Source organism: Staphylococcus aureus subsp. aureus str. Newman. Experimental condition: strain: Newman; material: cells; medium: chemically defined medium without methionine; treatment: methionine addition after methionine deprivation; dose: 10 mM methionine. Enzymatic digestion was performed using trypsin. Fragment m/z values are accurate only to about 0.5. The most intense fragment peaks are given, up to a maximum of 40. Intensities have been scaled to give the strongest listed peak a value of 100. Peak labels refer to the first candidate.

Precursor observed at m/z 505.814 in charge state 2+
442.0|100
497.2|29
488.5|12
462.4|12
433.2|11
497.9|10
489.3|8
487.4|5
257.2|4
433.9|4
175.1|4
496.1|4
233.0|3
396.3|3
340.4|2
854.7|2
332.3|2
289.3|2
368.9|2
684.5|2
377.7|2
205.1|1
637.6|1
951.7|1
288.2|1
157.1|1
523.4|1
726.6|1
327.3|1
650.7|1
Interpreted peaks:
- 257.2: y2-H2O
- 332.3: y3
- 340.4: b6^2
- 396.3: a4
- 433.2: b8^2
- 488.5: y4
- 497.2: p-H2O^2
- 523.4: b5
- 854.7: y8
Peptide call: RGLPVRGQK (99%)
Molecular formula: C43H79N17O11
Monoisotopic mass: 1009.6145 Da
Matched intensity: 29%
Backbone bonds with an ion: 4 of 8
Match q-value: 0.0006
Source protein: Small ribosomal subunit protein uS13 (rpsM, A6QJ68)
Organism: Staphylococcus aureus
Stretches of unproven order: G2-V5, G7-Q8